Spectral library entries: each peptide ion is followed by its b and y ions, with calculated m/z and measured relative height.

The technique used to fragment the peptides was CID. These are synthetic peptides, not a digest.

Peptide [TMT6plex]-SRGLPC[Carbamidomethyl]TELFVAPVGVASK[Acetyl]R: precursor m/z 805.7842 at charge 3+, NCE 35
BEGIN PEAKS
301.685 ; intensité 0.020 y5^2
317.202 ; intensité 0.010 b1
428.256 ; intensité 0.070 y8^2
432.257 ; intensité 0.030 y3
463.775 ; intensité 0.040 y9^2
473.303 ; intensité 0.010 b2
501.274 ; intensité 0.020 b7^2
503.294 ; intensité 0.040 y4
513.309 ; intensité 0.020 y10^2
565.795 ; intensité 0.220 b8^2
586.843 ; intensité 0.020 y11^2
602.362 ; intensité 0.050 y5
622.337 ; intensité 0.350 b9^2
643.409 ; intensité 0.020 b4
659.383 ; intensité 0.150 y6
695.871 ; intensité 0.640 b10^2
707.906 ; intensité 0.010 y13^2
740.462 ; intensité 0.020 b5
745.405 ; intensité 0.580 b11^2
758.452 ; intensité 0.050 y7
780.924 ; intensité 1.000 b12^2
838.445 ; intensité 0.020 y15^2
855.505 ; intensité 0.690 y8
878.984 ; intensité 0.040 b14^2
886.972 ; intensité 0.020 y16^2
900.492 ; intensité 0.010 b6
907.495 ; intensité 0.030 b15^2
926.542 ; intensité 0.300 y9
943.514 ; intensité 0.020 y17^2
957.029 ; intensité 0.010 b16^2
972.025 ; intensité 0.020 y18^2
992.548 ; intensité 0.020 b17^2
1025.610 ; intensité 0.140 y10
1121.117 ; intensité 0.030 b19^2
1130.583 ; intensité 0.080 b8
1172.679 ; intensité 0.090 y11
1243.667 ; intensité 0.030 b9
1285.763 ; intensité 0.020 y12
1390.735 ; intensité 0.020 b10
1489.803 ; intensité 0.040 b11
1560.841 ; intensité 0.050 b12
END PEAKS

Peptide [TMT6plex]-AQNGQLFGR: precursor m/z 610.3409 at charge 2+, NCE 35
BEGIN PEAKS
175.119 ; intensité 0.080 y1
232.140 ; intensité 0.050 y2
246.650 ; intensité 0.010 y4^2
301.207 ; intensité 0.370 b1
310.679 ; intensité 0.010 y5^2
379.209 ; intensité 0.110 y3
429.266 ; intensité 0.340 b2
460.241 ; intensité 0.020 y8^2
492.293 ; intensité 0.160 y4
543.309 ; intensité 0.320 b3
600.330 ; intensité 0.120 b4
620.352 ; intensité 0.030 y5
677.373 ; intensité 0.280 y6
728.389 ; intensité 1.000 b5
791.416 ; intensité 0.320 y7
841.473 ; intensité 0.880 b6
919.474 ; intensité 0.480 y8
988.541 ; intensité 0.430 b7
1045.563 ; intensité 0.600 b8
END PEAKS

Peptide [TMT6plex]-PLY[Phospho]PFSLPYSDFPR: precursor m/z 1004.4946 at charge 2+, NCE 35
BEGIN PEAKS
419.240 ; intensité 0.670 y3
440.307 ; intensité 0.260 b2
441.211 ; intensité 0.070 y7^2
497.753 ; intensité 0.020 y8^2
534.267 ; intensité 0.060 y4
541.269 ; intensité 0.020 y9^2
621.299 ; intensité 0.080 y5
663.330 ; intensité 0.020 y11^2
683.337 ; intensité 0.660 b3
780.389 ; intensité 0.080 b4
784.362 ; intensité 0.100 y6
784.845 ; intensité 0.060 y12^2
841.387 ; intensité 0.060 y13^2
881.415 ; intensité 1.000 y7
927.458 ; intensité 0.370 b5
994.499 ; intensité 0.130 y8
1014.490 ; intensité 0.060 b6
1081.531 ; intensité 0.210 y9
1127.574 ; intensité 0.150 b7
1224.627 ; intensité 0.030 b8
1228.600 ; intensité 0.040 y10
1325.652 ; intensité 0.660 y11
1387.690 ; intensité 0.090 b9
1568.682 ; intensité 0.080 y12
1589.749 ; intensité 0.350 b11
1681.766 ; intensité 0.040 y13
1736.817 ; intensité 0.070 b12
1833.870 ; intensité 0.060 b13
END PEAKS

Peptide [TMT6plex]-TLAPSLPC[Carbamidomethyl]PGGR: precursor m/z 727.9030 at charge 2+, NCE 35
BEGIN PEAKS
331.218 ; intensité 0.190 b1
386.215 ; intensité 0.070 y4
444.302 ; intensité 0.360 b2
515.339 ; intensité 0.670 b3
546.245 ; intensité 0.020 y5
612.392 ; intensité 0.020 b4
643.298 ; intensité 0.230 y6
699.424 ; intensité 0.140 b5
756.382 ; intensité 0.040 y7
812.508 ; intensité 0.230 b6
843.414 ; intensité 0.040 y8
909.561 ; intensité 0.010 b7
940.467 ; intensité 1.000 y9
1011.504 ; intensité 0.330 y10
1069.591 ; intensité 0.100 b8
1124.588 ; intensité 0.190 y11
1166.644 ; intensité 0.010 b9
1280.687 ; intensité 0.040 b11
END PEAKS

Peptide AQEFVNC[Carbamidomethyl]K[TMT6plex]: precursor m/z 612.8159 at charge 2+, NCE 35
BEGIN PEAKS
200.103 ; intensité 0.100 b2
329.146 ; intensité 0.240 b3
375.212 ; intensité 0.030 y4^2
376.276 ; intensité 0.740 y1
448.747 ; intensité 0.090 y5^2
476.214 ; intensité 0.190 b4
513.268 ; intensité 0.370 y6^2
536.306 ; intensité 0.570 y2
575.282 ; intensité 0.600 b5
577.297 ; intensité 0.150 y7^2
650.349 ; intensité 1.000 y3
689.325 ; intensité 0.200 b6
749.418 ; intensité 0.450 y4
849.356 ; intensité 0.170 b7
896.486 ; intensité 0.490 y5
1025.529 ; intensité 0.250 y6
END PEAKS

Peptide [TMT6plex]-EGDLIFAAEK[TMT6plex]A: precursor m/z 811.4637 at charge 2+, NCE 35
BEGIN PEAKS
359.213 ; intensité 0.070 b1
359.718 ; intensité 0.020 y5^2
416.234 ; intensité 0.050 b2
433.253 ; intensité 0.020 y6^2
447.313 ; intensité 0.220 y2
531.261 ; intensité 1.000 b3
546.337 ; intensité 0.010 y8^2
576.355 ; intensité 0.110 y3
603.850 ; intensité 0.040 y9^2
632.361 ; intensité 0.020 y10^2
644.345 ; intensité 0.280 b4
647.393 ; intensité 0.260 y4
718.430 ; intensité 0.360 y5
757.429 ; intensité 0.460 b5
766.940 ; intensité 0.880 b10^2
865.498 ; intensité 0.440 y6
904.498 ; intensité 0.190 b6
975.535 ; intensité 0.150 b7
978.582 ; intensité 0.210 y7
1046.572 ; intensité 0.110 b8
1091.666 ; intensité 0.650 y8
1175.615 ; intensité 0.170 b9
1206.693 ; intensité 0.020 y9
1263.715 ; intensité 0.100 y10
END PEAKS